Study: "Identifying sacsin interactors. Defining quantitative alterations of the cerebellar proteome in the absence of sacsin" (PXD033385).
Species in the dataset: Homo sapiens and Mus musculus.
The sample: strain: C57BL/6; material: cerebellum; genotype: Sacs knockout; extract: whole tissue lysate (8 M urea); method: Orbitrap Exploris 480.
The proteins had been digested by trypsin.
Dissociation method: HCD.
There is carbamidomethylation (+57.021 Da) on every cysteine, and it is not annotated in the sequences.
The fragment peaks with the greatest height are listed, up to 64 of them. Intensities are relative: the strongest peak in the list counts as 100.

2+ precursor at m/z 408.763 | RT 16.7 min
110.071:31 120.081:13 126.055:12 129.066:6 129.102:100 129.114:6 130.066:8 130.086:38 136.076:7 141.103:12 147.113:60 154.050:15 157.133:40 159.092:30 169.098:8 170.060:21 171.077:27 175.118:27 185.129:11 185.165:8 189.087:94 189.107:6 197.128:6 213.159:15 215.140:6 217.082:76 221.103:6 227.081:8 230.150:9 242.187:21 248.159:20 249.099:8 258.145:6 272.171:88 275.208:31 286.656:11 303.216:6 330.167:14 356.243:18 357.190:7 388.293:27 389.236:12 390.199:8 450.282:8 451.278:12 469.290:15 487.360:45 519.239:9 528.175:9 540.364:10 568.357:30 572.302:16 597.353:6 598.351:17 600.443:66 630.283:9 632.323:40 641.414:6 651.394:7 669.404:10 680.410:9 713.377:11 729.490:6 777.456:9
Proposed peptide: SEIVLKK (confidence 99%)
Molecular formula: C37H69N9O11
Monoisotopic mass: 815.5117 Da
Explained intensity: 43%
Precursor neutral mass: 815.511 Da
Order not shown by the fragments: none
Fragment matches: y1 147.113, y2 275.208, y3 388.293, y4 487.360, y5 600.443, y6 729.490, b2 217.082, b3 330.167, y1-H2O 129.102, y1-NH3 130.086, y6-H2O^2+ 356.243, a2 189.087